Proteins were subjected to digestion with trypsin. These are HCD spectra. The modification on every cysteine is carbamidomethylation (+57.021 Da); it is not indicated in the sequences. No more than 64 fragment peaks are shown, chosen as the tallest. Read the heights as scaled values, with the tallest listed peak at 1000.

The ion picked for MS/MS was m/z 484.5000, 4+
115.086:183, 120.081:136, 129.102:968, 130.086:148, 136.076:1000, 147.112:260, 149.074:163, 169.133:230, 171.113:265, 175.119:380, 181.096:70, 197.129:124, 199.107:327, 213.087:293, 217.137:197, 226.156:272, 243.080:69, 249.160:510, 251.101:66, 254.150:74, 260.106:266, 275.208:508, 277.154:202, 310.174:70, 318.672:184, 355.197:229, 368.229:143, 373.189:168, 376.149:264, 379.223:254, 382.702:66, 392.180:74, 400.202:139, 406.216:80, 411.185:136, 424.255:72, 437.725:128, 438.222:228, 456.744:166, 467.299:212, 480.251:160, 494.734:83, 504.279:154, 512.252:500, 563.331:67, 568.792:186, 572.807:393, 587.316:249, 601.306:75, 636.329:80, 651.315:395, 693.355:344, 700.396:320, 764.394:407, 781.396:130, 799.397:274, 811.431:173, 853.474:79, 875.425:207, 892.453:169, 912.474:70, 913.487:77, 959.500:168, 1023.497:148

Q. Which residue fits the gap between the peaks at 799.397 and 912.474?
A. The spacing comes out at 113.077. That corresponds to leucine or isoleucine (L/I), residue mass 113.084.

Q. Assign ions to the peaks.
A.
y1: 147.112
y2: 275.208
y4: 504.279
y5: 651.315
y6: 764.394
y6 2+: 382.702
y7: 892.453
y8: 1023.497
y8 2+: 512.252
y9 2+: 568.792
b2: 226.156
b4: 424.255
b6: 636.329
b6 2+: 318.672
b7: 799.397
b7 2+: 400.202
b8: 912.474
b8 2+: 456.744
y1-H2O: 129.102
y1-NH3: 130.086
y5-CH4SO: 587.316
y6-CH4SO: 700.396
y7-NH3: 875.425
y7-H2O 2+: 437.725
y7-NH3 2+: 438.222
y8-CH4SO: 959.500
y8-CH4SO 2+: 480.251
internal PT-CO: 171.113
internal PT-H2O: 181.096
internal PT: 199.107
internal PD: 213.087
internal YL-CO: 249.160
internal MQ: 260.106
internal YL: 277.154
internal LMQ: 373.189
internal PDY: 376.149
internal DYL: 392.180
internal PTPD: 411.185
immonium Y: 136.076

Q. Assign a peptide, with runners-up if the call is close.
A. {"PKPTPDYLMQLM[Oxidation]NDKK": "99%"}

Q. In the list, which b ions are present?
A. b2, b4, b6, b7 and b8.

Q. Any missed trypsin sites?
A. Yes, 1: after K15.